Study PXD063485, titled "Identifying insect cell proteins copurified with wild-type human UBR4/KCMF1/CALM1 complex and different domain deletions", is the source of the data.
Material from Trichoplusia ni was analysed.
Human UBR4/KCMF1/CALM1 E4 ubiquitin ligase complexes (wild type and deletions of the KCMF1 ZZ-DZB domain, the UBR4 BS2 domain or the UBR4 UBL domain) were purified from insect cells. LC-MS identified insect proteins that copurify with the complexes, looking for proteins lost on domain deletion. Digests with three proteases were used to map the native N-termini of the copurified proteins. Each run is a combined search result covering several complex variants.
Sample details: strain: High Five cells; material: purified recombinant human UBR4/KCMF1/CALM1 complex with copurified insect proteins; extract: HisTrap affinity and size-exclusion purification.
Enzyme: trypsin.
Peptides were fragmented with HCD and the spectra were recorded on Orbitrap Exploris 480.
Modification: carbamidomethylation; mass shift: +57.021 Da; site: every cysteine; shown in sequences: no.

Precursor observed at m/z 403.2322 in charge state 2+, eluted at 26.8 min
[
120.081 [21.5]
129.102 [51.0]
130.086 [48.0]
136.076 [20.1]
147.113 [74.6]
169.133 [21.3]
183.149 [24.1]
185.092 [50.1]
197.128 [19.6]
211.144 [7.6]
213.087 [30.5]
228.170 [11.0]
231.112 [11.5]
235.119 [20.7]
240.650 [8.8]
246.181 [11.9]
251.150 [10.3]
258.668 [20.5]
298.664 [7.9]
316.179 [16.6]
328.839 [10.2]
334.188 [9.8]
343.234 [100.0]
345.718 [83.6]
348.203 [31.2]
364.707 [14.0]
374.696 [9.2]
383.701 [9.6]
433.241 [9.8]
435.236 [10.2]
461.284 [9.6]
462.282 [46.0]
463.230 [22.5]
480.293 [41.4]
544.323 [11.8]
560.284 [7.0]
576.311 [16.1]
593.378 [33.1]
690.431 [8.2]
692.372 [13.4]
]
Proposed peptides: {"DPLHPVK": "99%"}
Chemical formula: C37H60N10O10
Monoisotopic mass: 804.4494 Da
Mass error: +0.6 ppm
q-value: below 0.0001
Protein: ARF GTPase-activating protein GIT2 (LOC113504452, A0A7E5WQB4)
Location: 101-107
Taxon: Trichoplusia ni
Precursor neutral mass: 804.450 Da
Assignments: y1 = 147.113; y2 = 246.181; y3 = 343.234; y4 = 480.293; y4(2+) = 240.650; y5 = 593.378; y6 = 690.431; y6(2+) = 345.718; b2 = 213.087; b4 = 463.230; b5 = 560.284; y1-18 = 129.102; y1-17 = 130.086; y2-18 = 228.170; y4-18 = 462.282; a2 = 185.092; a4 = 435.236; PV-28 internal = 169.133; PL-28 internal = 183.149; PV internal = 197.128; PL internal = 211.144; HP internal = 235.119; LH internal = 251.150; HPV internal = 334.188; PLH internal = 348.203; PLHPV internal = 544.323